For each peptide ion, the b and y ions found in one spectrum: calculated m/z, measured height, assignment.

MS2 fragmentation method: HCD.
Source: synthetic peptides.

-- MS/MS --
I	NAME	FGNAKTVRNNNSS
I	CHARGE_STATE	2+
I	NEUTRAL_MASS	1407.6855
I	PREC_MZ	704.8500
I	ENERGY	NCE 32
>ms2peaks
x:205.097 | int:17 | assignment:b2+
x:319.140 | int:74 | assignment:b3+
x:390.177 | int:47 | assignment:b4+
x:510.265 | int:20 | assignment:y9++
x:545.784 | int:20 | assignment:y10++
x:551.791 | int:19 | assignment:b10++
x:602.805 | int:24 | assignment:y11++
x:608.813 | int:39 | assignment:b11++
x:631.316 | int:45 | assignment:y12++
x:652.329 | int:61 | assignment:b12++
x:691.312 | int:36 | assignment:y6+
x:790.380 | int:28 | assignment:y7+
x:891.428 | int:100 | assignment:y8+
x:1019.523 | int:63 | assignment:y9+
x:1090.560 | int:29 | assignment:y10+

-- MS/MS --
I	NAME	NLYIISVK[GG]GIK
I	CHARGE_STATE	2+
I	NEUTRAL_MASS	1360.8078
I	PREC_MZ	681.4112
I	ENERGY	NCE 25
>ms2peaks
x:147.113 | int:10 | assignment:y1+
x:228.134 | int:50 | assignment:b2+
x:260.197 | int:2 | assignment:y2+
x:317.218 | int:15 | assignment:y3+
x:391.198 | int:94 | assignment:b3+
x:429.774 | int:2 | assignment:y7++
x:504.282 | int:41 | assignment:b4+
x:559.356 | int:14 | assignment:y4+
x:567.848 | int:36 | assignment:y9++
x:617.366 | int:14 | assignment:b5+
x:624.390 | int:8 | assignment:y10++
x:658.425 | int:13 | assignment:y5+
x:704.398 | int:4 | assignment:b6+
x:745.457 | int:63 | assignment:y6+
x:803.466 | int:1 | assignment:b7+
x:858.541 | int:100 | assignment:y7+
x:971.625 | int:77 | assignment:y8+
x:1045.604 | int:4 | assignment:b8+
x:1102.625 | int:1 | assignment:b9+
x:1134.688 | int:71 | assignment:y9+
x:1215.710 | int:4 | assignment:b10+

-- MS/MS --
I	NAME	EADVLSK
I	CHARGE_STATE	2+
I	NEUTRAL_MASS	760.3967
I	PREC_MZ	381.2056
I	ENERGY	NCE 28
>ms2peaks
x:147.113 | int:30 | assignment:y1+
x:201.087 | int:2 | assignment:b2+
x:223.652 | int:1 | assignment:y4++
x:234.145 | int:99 | assignment:y2+
x:316.684 | int:1 | assignment:y6++
x:347.229 | int:100 | assignment:y3+
x:446.297 | int:22 | assignment:y4+
x:561.324 | int:47 | assignment:y5+
x:632.361 | int:8 | assignment:y6+

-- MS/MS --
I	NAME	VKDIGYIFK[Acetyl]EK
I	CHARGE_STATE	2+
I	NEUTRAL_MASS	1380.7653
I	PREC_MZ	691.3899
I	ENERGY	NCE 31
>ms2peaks
x:147.113 | int:5 | assignment:y1+
x:228.171 | int:28 | assignment:b2+
x:276.155 | int:6 | assignment:y2+
x:343.198 | int:34 | assignment:b3+
x:446.261 | int:23 | assignment:y3+
x:456.282 | int:6 | assignment:b4+
x:513.303 | int:2 | assignment:b5+
x:593.329 | int:37 | assignment:y4+
x:641.856 | int:47 | assignment:y10++
x:676.366 | int:4 | assignment:b6+
x:706.413 | int:21 | assignment:y5+
x:789.451 | int:3 | assignment:b7+
x:869.477 | int:18 | assignment:y6+
x:926.498 | int:80 | assignment:y7+
x:936.519 | int:2 | assignment:b8+
x:1039.582 | int:34 | assignment:y8+
x:1106.625 | int:3 | assignment:b9+
x:1154.609 | int:100 | assignment:y9+
x:1235.667 | int:2 | assignment:b10+
x:1282.704 | int:3 | assignment:y10+

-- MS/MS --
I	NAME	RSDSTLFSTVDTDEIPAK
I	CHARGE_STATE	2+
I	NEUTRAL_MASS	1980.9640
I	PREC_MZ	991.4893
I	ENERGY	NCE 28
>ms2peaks
x:147.113 | int:10 | assignment:y1+
x:218.150 | int:4 | assignment:y2+
x:315.203 | int:100 | assignment:y3+
x:359.167 | int:10 | assignment:b3+
x:428.287 | int:12 | assignment:y4+
x:557.329 | int:9 | assignment:y5+
x:605.291 | int:1 | assignment:b11++
x:655.815 | int:3 | assignment:b12++
x:660.331 | int:5 | assignment:b6+
x:713.328 | int:3 | assignment:b13++
x:773.404 | int:12 | assignment:y7+
x:777.850 | int:5 | assignment:b14++
x:807.400 | int:8 | assignment:b7+
x:888.431 | int:1 | assignment:y8+
x:894.432 | int:4 | assignment:b8+
x:995.479 | int:3 | assignment:b9+
x:1094.548 | int:8 | assignment:b10+
x:1175.579 | int:2 | assignment:y11+
x:1209.575 | int:15 | assignment:b11+
x:1310.622 | int:2 | assignment:b12+
x:1322.647 | int:1 | assignment:y12+
x:1425.649 | int:8 | assignment:b13+
x:1554.692 | int:17 | assignment:b14+
x:1667.776 | int:19 | assignment:b15+

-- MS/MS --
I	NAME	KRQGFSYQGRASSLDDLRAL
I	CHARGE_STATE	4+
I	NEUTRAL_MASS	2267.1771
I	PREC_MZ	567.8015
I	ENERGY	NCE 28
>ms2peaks
x:309.180 | int:15 | assignment:b5++
x:352.696 | int:8 | assignment:b6++
x:359.240 | int:15 | assignment:y3+
x:434.227 | int:23 | assignment:b7++
x:472.324 | int:69 | assignment:y4+
x:485.248 | int:15 | assignment:b13+++
x:498.257 | int:15 | assignment:b8++
x:522.943 | int:15 | assignment:b14+++
x:561.285 | int:46 | assignment:b15+++
x:587.351 | int:38 | assignment:y5+
x:599.627 | int:46 | assignment:b16+++
x:617.352 | int:8 | assignment:b5+
x:637.347 | int:54 | assignment:y12++
x:701.376 | int:77 | assignment:y13++
x:702.378 | int:100 | assignment:y6+
x:704.384 | int:15 | assignment:b6+
x:713.035 | int:8 | assignment:b19+++
x:714.035 | int:8 | assignment:y19+++
x:727.368 | int:38 | assignment:b13++
x:782.908 | int:38 | assignment:y14++
x:783.910 | int:23 | assignment:b14++
x:826.424 | int:31 | assignment:y15++
x:841.424 | int:15 | assignment:b15++

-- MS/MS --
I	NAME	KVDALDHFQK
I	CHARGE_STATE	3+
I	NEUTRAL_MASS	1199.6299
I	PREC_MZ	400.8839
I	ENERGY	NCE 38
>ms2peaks
x:147.113 | int:80 | assignment:y1+
x:228.171 | int:8 | assignment:b2+
x:275.171 | int:32 | assignment:y2+
x:280.153 | int:24 | assignment:y4++
x:337.666 | int:4 | assignment:y5++
x:343.198 | int:16 | assignment:b3+
x:390.206 | int:8 | assignment:b7++
x:394.208 | int:12 | assignment:y6++
x:414.235 | int:20 | assignment:b4+
x:422.240 | int:100 | assignment:y3+
x:429.727 | int:12 | assignment:y7++
x:487.241 | int:8 | assignment:y8++
x:527.319 | int:8 | assignment:b5+
x:559.299 | int:84 | assignment:y4+
x:642.346 | int:36 | assignment:b6+
x:674.326 | int:60 | assignment:y5+
x:779.405 | int:12 | assignment:b7+
x:787.410 | int:24 | assignment:y6+
x:858.447 | int:20 | assignment:y7+
x:973.474 | int:24 | assignment:y8+

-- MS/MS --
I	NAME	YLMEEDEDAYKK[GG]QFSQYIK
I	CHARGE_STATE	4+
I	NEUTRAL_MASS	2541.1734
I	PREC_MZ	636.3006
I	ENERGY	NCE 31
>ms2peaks
x:147.113 | int:29 | assignment:y1+
x:260.197 | int:9 | assignment:y2+
x:277.155 | int:77 | assignment:b2+
x:408.195 | int:8 | assignment:b3+
x:423.260 | int:13 | assignment:y3+
x:506.609 | int:3 | assignment:y11+++
x:537.238 | int:11 | assignment:b4+
x:551.319 | int:9 | assignment:y4+
x:638.351 | int:34 | assignment:y5+
x:642.359 | int:29 | assignment:y9++
x:712.336 | int:6 | assignment:y16+++
x:723.891 | int:58 | assignment:y10++
x:756.016 | int:20 | assignment:y17+++
x:759.409 | int:56 | assignment:y11++
x:781.307 | int:13 | assignment:b6+
x:785.419 | int:32 | assignment:y6+
x:793.711 | int:3 | assignment:y18+++
x:816.923 | int:67 | assignment:y12++
x:881.444 | int:38 | assignment:y13++
x:913.478 | int:21 | assignment:y7+
x:938.957 | int:62 | assignment:y14++
x:1003.479 | int:100 | assignment:y15++
x:1060.468 | int:6 | assignment:b16++
x:1068.000 | int:74 | assignment:y16++
x:1133.520 | int:9 | assignment:y17++
x:1155.616 | int:17 | assignment:y8+
x:1283.711 | int:5 | assignment:y9+

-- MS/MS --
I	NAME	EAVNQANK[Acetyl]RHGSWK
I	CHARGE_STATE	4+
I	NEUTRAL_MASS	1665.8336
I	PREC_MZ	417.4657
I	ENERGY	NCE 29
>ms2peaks
x:147.113 | int:16 | assignment:y1+
x:201.087 | int:5 | assignment:b2+
x:307.656 | int:1 | assignment:y5++
x:333.192 | int:8 | assignment:y2+
x:352.190 | int:6 | assignment:y8+++
x:375.869 | int:17 | assignment:y9+++
x:385.706 | int:4 | assignment:y6++
x:418.555 | int:7 | assignment:y10+++
x:420.224 | int:3 | assignment:y3+
x:445.557 | int:51 | assignment:b12+++
x:456.569 | int:36 | assignment:y11+++
x:470.759 | int:6 | assignment:y7++
x:477.246 | int:14 | assignment:y4+
x:489.592 | int:8 | assignment:y12+++
x:527.275 | int:1 | assignment:b9++
x:527.781 | int:41 | assignment:y8++
x:563.299 | int:100 | assignment:y9++
x:614.305 | int:7 | assignment:y5+
x:624.316 | int:3 | assignment:b11++
x:627.329 | int:29 | assignment:y10++
x:667.832 | int:10 | assignment:b12++
x:684.350 | int:48 | assignment:y11++
x:770.406 | int:1 | assignment:y6+
x:1054.554 | int:1 | assignment:y8+
x:1125.591 | int:1 | assignment:y9+

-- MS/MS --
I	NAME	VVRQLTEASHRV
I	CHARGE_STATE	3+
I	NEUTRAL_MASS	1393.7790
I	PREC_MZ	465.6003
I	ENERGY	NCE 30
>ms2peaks
x:118.086 | int:5 | assignment:y1+
x:199.144 | int:8 | assignment:b2+
x:206.127 | int:9 | assignment:y3++
x:242.156 | int:12 | assignment:b4++
x:249.643 | int:25 | assignment:y4++
x:274.187 | int:8 | assignment:y2+
x:285.161 | int:29 | assignment:y5++
x:298.698 | int:5 | assignment:b5++
x:349.221 | int:19 | assignment:b6++
x:349.683 | int:8 | assignment:y6++
x:355.245 | int:10 | assignment:b3+
x:400.206 | int:8 | assignment:y7++
x:411.246 | int:32 | assignment:y3+
x:413.743 | int:12 | assignment:b7++
x:449.261 | int:2 | assignment:b8++
x:456.749 | int:2 | assignment:y8++
x:483.304 | int:35 | assignment:b4+
x:498.278 | int:87 | assignment:y4+
x:569.315 | int:100 | assignment:y5+
x:596.388 | int:43 | assignment:b5+
x:598.828 | int:51 | assignment:y10++
x:639.357 | int:14 | assignment:b11++
x:648.363 | int:57 | assignment:y11++
x:697.436 | int:29 | assignment:b6+
x:698.358 | int:72 | assignment:y6+
x:799.406 | int:26 | assignment:y7+
x:826.478 | int:32 | assignment:b7+
x:897.515 | int:8 | assignment:b8+
x:984.547 | int:2 | assignment:b9+

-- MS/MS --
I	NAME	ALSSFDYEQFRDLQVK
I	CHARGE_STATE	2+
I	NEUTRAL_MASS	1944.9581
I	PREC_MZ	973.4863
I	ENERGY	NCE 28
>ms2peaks
x:147.113 | int:34 | assignment:y1+
x:185.128 | int:34 | assignment:b2+
x:246.181 | int:59 | assignment:y2+
x:272.160 | int:17 | assignment:b3+
x:359.193 | int:4 | assignment:b4+
x:374.240 | int:17 | assignment:y3+
x:487.324 | int:49 | assignment:y4+
x:506.261 | int:4 | assignment:b5+
x:602.351 | int:11 | assignment:y5+
x:621.288 | int:21 | assignment:b6+
x:663.346 | int:50 | assignment:y10++
x:672.815 | int:3 | assignment:b11++
x:720.859 | int:12 | assignment:y11++
x:730.328 | int:11 | assignment:b12++
x:758.452 | int:19 | assignment:y6+
x:784.351 | int:5 | assignment:b7+
x:786.870 | int:7 | assignment:b13++
x:794.394 | int:23 | assignment:y12++
x:837.910 | int:46 | assignment:y13++
x:850.899 | int:25 | assignment:b14++
x:881.426 | int:100 | assignment:y14++
x:900.434 | int:17 | assignment:b15++
x:905.520 | int:27 | assignment:y7+
x:913.394 | int:7 | assignment:b8+
x:937.968 | int:22 | assignment:y15++
x:1033.579 | int:30 | assignment:y8+
x:1041.452 | int:5 | assignment:b9+
x:1162.621 | int:24 | assignment:y9+
x:1188.521 | int:4 | assignment:b10+
x:1325.685 | int:37 | assignment:y10+
x:1344.622 | int:7 | assignment:b11+
x:1440.712 | int:34 | assignment:y11+
x:1459.649 | int:35 | assignment:b12+
x:1572.733 | int:15 | assignment:b13+
x:1587.780 | int:13 | assignment:y12+
x:1674.812 | int:8 | assignment:y13+
x:1700.792 | int:28 | assignment:b14+
x:1761.844 | int:10 | assignment:y14+
x:1799.860 | int:10 | assignment:b15+